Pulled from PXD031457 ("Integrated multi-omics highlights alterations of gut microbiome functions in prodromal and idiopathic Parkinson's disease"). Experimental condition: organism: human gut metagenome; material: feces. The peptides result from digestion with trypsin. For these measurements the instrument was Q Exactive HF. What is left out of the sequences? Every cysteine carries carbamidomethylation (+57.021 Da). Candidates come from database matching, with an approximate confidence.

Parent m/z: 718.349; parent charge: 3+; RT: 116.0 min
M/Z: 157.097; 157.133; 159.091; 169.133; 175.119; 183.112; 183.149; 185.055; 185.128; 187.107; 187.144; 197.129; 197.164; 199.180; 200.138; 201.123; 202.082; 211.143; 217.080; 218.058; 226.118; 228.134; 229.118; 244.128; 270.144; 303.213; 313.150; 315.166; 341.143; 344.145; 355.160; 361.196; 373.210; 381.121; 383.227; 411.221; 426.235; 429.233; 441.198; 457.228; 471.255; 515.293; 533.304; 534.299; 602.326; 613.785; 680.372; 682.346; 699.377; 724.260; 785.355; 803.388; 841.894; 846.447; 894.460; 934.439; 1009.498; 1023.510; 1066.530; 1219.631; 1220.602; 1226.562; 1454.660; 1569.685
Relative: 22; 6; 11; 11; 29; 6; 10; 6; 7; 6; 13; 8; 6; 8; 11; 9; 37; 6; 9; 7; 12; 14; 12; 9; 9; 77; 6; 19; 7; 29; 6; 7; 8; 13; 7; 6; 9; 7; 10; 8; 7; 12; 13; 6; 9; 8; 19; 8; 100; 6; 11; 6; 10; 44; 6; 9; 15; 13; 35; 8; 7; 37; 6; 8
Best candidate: GVSNLLDDICGYFPSPDKR
Probability: 0.99
Molecular formula: C94H145N25O31S | Backbone bonds with an ion: 12 of 18 | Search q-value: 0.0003 | Neutral mass: 2152.025 Da
Fragment assignments: 175.119 = y1 | 303.213 = y2 | 515.293 = y4 | 602.326 = y5 | 846.447 = y7 | 1066.530 = y9 | 1226.562 = y10 | 613.785 = y10 2+ | 1569.685 = y13 | 785.355 = y13 2+ | 841.894 = y14 2+ | 157.097 = b2 | 244.128 = b3 | 471.255 = b5 | 1454.660 = b13 | 226.118 = b3-H2O | 341.143 = b4-NH3 | 682.346 = b7-NH3 | 187.107 = int VS | 200.138 = int NL-CO | 201.123 = int LD-CO | 202.082 = int SN | 218.058 = int CG | 228.134 = int NL | 229.118 = int LD | 315.166 = int SNL | 344.145 = int LDD | 381.121 = int CGY | 457.228 = int LLDD